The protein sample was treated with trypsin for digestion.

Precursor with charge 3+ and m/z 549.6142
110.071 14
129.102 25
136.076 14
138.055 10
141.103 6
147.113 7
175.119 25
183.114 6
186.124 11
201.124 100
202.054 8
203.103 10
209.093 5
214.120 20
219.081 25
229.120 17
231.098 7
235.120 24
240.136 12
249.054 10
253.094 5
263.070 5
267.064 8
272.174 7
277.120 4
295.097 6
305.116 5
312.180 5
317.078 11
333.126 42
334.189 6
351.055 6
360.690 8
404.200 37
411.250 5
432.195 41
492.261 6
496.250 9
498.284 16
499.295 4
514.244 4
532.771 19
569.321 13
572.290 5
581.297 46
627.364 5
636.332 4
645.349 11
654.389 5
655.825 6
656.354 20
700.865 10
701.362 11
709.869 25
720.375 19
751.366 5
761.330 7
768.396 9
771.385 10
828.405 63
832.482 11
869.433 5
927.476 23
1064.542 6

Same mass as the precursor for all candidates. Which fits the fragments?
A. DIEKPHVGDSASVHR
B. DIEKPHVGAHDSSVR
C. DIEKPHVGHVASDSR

Final answer: A, DIEKPHVGDSASVHR.

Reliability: 0.99
Labelled peaks:
* 110.07 = immonium H
* 175.12 = y1
* 201.12 = a2
* 229.12 = b2
* 235.12 = b4-NH3 2+
* 312.18 = y2
* 334.19 = int(PHV)
* 360.69 = b6 2+
* 411.25 = y3
* 492.26 = int(EKPH)
* 496.25 = b9 2+
* 498.28 = y4
* 532.77 = y10 2+
* 569.32 = y5
* 572.29 = y11-H2O 2+
* 581.30 = y11 2+
* 645.35 = y12 2+
* 656.35 = y6
* 700.87 = y13-H2O 2+
* 701.36 = y13-NH3 2+
* 709.87 = y13 2+
* 720.38 = b6
* 771.39 = y7
* 828.41 = y8
* 927.48 = y9
* 1064.54 = y10